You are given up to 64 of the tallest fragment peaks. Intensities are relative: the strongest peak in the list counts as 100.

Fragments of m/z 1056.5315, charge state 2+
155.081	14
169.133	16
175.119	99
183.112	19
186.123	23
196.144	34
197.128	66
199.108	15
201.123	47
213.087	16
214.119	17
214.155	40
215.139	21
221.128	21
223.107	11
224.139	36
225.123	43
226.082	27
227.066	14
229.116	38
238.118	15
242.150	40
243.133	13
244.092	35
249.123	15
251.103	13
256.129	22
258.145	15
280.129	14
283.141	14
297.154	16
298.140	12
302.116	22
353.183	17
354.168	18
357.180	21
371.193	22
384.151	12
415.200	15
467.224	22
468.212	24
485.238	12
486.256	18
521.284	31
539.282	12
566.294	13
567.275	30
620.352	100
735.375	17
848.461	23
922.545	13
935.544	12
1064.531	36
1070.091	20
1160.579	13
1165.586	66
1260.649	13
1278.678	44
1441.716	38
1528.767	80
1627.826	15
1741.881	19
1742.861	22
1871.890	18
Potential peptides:
#1 QLENVSYLTSELDVFQAR: 99%
Formula: C93H146N24O32
Mass error: -2.4 ppm
Intensity explained: 67%
Cleavages seen: 13 of 17
Precursor neutral mass: 2111.048 Da
Order taken from the database: Q1-L2, S10-E11, F15-A17
Peak annotations: y(1)+ 175.119, NV-CO internal 186.123, LT-H2O internal 197.128, NV internal 214.119, a(2)+ 214.155, LT internal 215.139, SY-CO internal 223.107, b(2)-H2O+ 224.139, b(2)-NH3+ 225.123, EN-H2O internal 226.082, b(2)+ 242.150, LE internal 243.133, EN internal 244.092, SY internal 251.103, b(3)-H2O+ 353.183, b(3)-NH3+ 354.168, b(3)+ 371.193, b(4)-H2O+ 467.224, b(4)-NH3+ 468.212, b(4)+ 485.238, y(4)+ 521.284, b(5)-H2O+ 566.294, b(5)-NH3+ 567.275, y(5)+ 620.352, y(6)+ 735.375, y(7)+ 848.461, y(9)+ 1064.531, y(10)+ 1165.586, y(11)-H2O+ 1260.649, y(11)+ 1278.678, y(12)+ 1441.716, y(13)+ 1528.767, y(14)+ 1627.826, y(15)+ 1741.881

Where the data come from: Enzyme used for proteolysis: trypsin. The technique used to fragment the peptides was HCD.